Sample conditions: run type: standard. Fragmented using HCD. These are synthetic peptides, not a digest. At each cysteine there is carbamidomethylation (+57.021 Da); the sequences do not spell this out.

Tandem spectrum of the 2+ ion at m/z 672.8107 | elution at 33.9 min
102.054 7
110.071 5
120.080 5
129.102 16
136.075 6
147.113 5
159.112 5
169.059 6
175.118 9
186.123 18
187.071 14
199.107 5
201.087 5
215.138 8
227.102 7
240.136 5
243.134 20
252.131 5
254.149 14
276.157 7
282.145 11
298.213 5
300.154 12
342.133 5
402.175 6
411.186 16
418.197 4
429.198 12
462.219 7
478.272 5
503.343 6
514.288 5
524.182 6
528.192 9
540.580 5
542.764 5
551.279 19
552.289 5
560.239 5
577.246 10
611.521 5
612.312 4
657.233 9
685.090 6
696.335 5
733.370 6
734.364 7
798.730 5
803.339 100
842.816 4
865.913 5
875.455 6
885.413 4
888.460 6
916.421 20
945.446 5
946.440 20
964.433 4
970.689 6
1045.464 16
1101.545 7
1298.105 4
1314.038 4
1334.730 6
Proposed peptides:
1. EGLELPEDGEEK, 99%
Modifications: none
Chemical formula: C56H89N13O25
Calculated mass: 1343.6093 Da
Precursor error: -1.8 ppm
Bonds covered: 8 of 11
Peak labels:
a1+	102.05
y1-H2O+	129.10
y1+	147.11
b2-H2O+	169.06
b2+	187.07
internal-PE-CO	199.11
internal-LE-CO	215.14
internal-PE	227.10
internal-LE	243.13
y2+	276.16
b3-H2O+	282.15
b3+	300.15
y7++	402.18
b4-H2O+	411.19
b4+	429.20
y4+	462.22
internal-PEDGE	528.19
y5+	577.25
internal-PEDGEE	657.23
y7+	803.34
y8+	916.42
y9+	1045.46